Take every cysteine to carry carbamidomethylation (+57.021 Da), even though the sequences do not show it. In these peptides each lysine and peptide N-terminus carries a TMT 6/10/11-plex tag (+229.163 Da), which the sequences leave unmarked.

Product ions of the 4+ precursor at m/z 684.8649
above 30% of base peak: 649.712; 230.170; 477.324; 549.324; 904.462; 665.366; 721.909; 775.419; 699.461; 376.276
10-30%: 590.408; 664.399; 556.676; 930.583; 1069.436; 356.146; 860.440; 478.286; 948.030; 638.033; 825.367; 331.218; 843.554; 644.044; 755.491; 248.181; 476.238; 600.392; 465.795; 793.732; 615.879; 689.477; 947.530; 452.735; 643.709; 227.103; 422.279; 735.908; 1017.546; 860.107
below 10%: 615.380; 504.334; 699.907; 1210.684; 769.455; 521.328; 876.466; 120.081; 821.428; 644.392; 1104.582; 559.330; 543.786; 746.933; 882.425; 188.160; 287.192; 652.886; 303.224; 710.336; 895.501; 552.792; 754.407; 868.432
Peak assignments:
230.170  intact tag
376.276  y1
664.399  y10^2
556.676  y13^3
1069.436  b7
948.030  y15-NH3^2
638.033  y15^3
825.367  b5
476.238  b2
615.879  y9^2
769.455  y12-NH3^2
120.081  imm(F)
644.392  y3-NH3
882.425  b14^2
710.336  b4
754.407  y18^3
First choice: MDSFDEDLARPSGLLAQERK (prob. 0.90)
Modifications: only the fixed ones; Bond coverage: 8 of 19; Protein: Thyroid hormone receptor-associated protein 3 (THRAP3, Q9Y2W1); Measured neutral mass: 2735.430 Da

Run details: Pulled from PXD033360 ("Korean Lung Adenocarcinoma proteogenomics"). The sample originates from Homo sapiens. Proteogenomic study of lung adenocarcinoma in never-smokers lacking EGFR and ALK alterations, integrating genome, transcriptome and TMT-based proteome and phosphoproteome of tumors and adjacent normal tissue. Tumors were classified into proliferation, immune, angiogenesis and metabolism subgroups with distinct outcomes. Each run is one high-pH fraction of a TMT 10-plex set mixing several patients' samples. Peptides were produced with trypsin as the protease. MS/MS on Q Exactive, fragmentation by HCD.